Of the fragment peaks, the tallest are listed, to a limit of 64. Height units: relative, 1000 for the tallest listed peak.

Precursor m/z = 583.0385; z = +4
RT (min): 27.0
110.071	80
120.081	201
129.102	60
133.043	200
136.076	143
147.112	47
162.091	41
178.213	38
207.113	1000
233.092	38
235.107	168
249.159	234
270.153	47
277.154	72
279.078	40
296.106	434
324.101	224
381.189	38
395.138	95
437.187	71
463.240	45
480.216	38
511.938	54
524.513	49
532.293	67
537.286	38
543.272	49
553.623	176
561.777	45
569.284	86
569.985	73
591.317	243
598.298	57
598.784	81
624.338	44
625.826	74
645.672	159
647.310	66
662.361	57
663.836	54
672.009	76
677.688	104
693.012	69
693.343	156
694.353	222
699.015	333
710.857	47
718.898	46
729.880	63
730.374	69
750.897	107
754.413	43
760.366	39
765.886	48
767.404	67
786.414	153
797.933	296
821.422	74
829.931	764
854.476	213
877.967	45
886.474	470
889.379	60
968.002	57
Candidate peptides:
- SFC[+57.0215]YISALHIHQRVHM[+15.9949]GEK | very strong
Formula: C102H157N31O28S2 | Matched intensity: 81% | Bond coverage: 11 of 18 | Observed mass: 2328.125 Da | Residues the ladder does not order: S1-F2, H11-H15, M16-E18
Explained peaks: y_1 (147.112); y_4 (480.216); y_9++ (569.284); y_10++ (625.826); y_11++ (694.353); y_11+++ (463.240); y_12++ (750.897); y_13++ (786.414); y_14++ (829.931); y_14+++ (553.623); y_15++ (886.474); y_15+++ (591.317); y_16++ (968.002); y_16+++ (645.672); y_17+++ (699.015); y_17++++ (524.513); b_2 (235.107); b_3 (395.138); y_1-H2O (129.102); y_9-CH4SO++ (537.286); y_11-CH4SO++ (662.361); y_12-CH4SO++ (718.898); y_13-CH4SO++ (754.413); y_14-CH4SO++ (797.933); y_14-NH3++ (821.422); y_15-CH4SO++ (854.476); y_15-NH3++ (877.967); a_2 (207.113); int YI-CO (249.159); int YI (277.154); int C[+57.0215]Y-CO (296.106); int C[+57.0215]Y (324.101); int C[+57.0215]YI (437.187); Imm-H (110.071); Imm-F (120.081); Imm-C(cam) (133.043); Imm-Y (136.076)

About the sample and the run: Run on Orbitrap Fusion ETD, fragmented with HCD. No biological sample was used; the peptides were synthesised.